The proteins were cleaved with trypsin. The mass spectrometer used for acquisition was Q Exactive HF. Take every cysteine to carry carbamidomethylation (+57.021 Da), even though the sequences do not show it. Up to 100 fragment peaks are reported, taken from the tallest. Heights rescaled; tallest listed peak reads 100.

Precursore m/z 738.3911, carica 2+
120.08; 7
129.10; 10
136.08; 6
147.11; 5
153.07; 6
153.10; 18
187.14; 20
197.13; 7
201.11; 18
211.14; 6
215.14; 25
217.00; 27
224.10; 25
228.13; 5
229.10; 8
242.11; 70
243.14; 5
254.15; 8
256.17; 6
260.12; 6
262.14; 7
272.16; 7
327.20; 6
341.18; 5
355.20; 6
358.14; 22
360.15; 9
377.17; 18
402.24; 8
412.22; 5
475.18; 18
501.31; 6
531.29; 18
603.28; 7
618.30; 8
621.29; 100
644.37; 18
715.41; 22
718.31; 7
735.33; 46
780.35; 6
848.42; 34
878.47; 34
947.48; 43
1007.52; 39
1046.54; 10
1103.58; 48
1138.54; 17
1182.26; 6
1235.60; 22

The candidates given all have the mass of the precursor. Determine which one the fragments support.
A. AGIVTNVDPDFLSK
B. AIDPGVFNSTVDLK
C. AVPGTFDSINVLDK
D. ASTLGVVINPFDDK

Select D (ASTLGVVINPFDDK). Matching b and y ions: 1 for A, 1 for B, 2 for C and 10 for D.

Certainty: 0.99
What each peak is: {"147.11": "y1", "262.14": "y2", "377.17": "y3", "621.29": "y5", "735.33": "y6", "848.42": "y7", "947.48": "y8", "1046.54": "y9", "1103.58": "y10", "260.12": "b3", "129.10": "y1-H2O", "603.28": "y5-H2O", "718.31": "y6-NH3", "242.11": "b3-H2O", "355.20": "b4-H2O", "412.22": "b5-H2O", "187.14": "int TL-CO", "197.13": "int TL-H2O", "215.14": "int TL", "228.13": "int IN", "254.15": "int TLG-H2O", "256.17": "int GVV", "272.16": "int TLG", "327.20": "int VIN", "360.15": "int PFD", "475.18": "int PFDD", "120.08": "immonium F"}
Likely interfering peptide: ELPMEYAIELNR, 2+, precursor 739.37. Ions: b2 243.14, y4 531.29, y5 644.37, y6 715.41, y7 878.47, y8 1007.52